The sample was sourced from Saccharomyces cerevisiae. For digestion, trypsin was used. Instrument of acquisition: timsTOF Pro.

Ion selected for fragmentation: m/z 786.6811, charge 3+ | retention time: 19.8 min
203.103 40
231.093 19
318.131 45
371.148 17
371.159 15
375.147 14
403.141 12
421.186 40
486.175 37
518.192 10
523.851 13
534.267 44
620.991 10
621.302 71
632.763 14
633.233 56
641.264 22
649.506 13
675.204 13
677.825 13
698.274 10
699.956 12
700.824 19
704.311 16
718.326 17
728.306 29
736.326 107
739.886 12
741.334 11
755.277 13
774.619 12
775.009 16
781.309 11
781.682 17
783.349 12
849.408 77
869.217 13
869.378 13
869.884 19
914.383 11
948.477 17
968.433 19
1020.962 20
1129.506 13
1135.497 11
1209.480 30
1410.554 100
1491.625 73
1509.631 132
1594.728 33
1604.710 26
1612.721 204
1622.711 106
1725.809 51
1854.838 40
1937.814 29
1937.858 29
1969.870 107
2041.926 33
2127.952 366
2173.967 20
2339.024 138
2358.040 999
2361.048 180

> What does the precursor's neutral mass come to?
Using (m/z − 1.00728) × 3, the mass is 2357.021 Da.

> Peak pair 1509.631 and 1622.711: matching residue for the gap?
Gap: 113.080 | Match: leucine or isoleucine (L/I) | Residue mass: 113.084

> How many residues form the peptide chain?
The peptide has 21 residues.

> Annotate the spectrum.
y3 = 421.186, y4 = 534.267, y5 = 621.302, y6 = 736.326, y7 = 849.408, y8 = 948.477, y12++ = 700.824, y14 = 1612.721, y15 = 1725.809, y16 = 1854.838, y17 = 1969.870, y18++ = 1020.962, y19 = 2127.952, b2 = 231.093, b3 = 318.131, b6 = 633.233, b12++ = 641.264, b13 = 1410.554, b14 = 1509.631, b15 = 1622.711, b16++ = 869.378, b18 = 1937.858, y6-H2O = 718.326, y14-H2O = 1594.728, b4-H2O = 371.159, b5-H2O = 486.175, b7-H2O = 728.306, b14-H2O = 1491.625, b15-H2O = 1604.710, a2 = 203.103, prec = 2358.040, int. ESAD = 403.141, b16++ M+1 = 869.884

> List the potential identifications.
TESADELPDHDAEVLDSIMDR
Posterior probability: 0.99

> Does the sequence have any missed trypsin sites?
Missed sites: 0.